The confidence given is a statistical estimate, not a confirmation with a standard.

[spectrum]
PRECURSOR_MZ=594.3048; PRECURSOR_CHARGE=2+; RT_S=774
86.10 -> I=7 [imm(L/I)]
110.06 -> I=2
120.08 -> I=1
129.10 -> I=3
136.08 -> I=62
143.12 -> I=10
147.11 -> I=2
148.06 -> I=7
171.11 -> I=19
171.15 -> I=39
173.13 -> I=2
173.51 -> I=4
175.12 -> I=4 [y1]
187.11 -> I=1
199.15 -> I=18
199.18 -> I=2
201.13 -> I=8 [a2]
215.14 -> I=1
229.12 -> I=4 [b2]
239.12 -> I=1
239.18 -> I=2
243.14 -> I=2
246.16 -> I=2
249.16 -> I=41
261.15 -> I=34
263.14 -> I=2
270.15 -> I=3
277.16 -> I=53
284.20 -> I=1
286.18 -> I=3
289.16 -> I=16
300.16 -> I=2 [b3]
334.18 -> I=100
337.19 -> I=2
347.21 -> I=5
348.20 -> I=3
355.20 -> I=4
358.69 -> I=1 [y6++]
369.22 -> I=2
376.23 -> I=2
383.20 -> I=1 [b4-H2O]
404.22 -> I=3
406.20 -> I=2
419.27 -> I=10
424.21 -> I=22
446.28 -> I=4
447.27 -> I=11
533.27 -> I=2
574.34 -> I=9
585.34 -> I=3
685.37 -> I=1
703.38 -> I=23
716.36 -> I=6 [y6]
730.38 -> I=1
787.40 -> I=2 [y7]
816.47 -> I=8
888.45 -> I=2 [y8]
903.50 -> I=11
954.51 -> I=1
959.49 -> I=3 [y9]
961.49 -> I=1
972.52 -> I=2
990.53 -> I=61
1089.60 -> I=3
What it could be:
1. DIATAPSEIDR	40%

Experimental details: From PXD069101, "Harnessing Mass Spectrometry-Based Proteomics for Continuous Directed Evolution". Species: Saccharomyces cerevisiae. Sample details: method: nano C18 LC, Orbitrap Fusion DDA, label-free. Enzyme used for proteolysis: trypsin. Frag. method: HCD.